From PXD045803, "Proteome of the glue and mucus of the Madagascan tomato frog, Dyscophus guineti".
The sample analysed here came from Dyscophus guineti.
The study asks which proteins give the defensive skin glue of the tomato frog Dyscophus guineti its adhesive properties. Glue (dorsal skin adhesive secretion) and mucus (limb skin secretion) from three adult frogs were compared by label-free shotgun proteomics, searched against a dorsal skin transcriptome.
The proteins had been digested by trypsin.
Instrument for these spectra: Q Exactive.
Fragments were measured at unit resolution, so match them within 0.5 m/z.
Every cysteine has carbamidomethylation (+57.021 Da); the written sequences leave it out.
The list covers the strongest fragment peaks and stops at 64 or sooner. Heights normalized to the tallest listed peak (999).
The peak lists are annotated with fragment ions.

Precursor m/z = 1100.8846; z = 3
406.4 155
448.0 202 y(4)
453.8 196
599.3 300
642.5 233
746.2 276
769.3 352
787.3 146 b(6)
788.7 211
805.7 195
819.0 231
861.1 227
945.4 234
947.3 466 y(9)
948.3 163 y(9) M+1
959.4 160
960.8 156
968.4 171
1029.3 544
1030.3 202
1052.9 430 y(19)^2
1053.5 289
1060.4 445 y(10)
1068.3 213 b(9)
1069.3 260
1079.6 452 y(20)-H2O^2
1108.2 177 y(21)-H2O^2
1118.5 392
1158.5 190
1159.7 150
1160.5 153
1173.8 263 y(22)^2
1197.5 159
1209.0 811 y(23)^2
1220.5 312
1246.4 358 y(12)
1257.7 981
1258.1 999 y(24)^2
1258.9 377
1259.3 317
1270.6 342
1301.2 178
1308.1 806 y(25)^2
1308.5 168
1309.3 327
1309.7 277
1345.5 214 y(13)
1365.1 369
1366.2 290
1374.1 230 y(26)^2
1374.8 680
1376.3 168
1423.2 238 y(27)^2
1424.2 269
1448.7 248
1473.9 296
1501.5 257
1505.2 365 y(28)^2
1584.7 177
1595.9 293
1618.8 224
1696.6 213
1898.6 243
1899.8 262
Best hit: EYYVMTPALGAPDQYKQVSVISDEAPTTVK (confidence 0.99)
Formula: C148H230N34O49S
Precursor error: +1.5 ppm
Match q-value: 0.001
Residues whose order the peaks leave open: E1-Y2, G10-A11, P12-Q17, S19-V20, S22-P26, T27-K30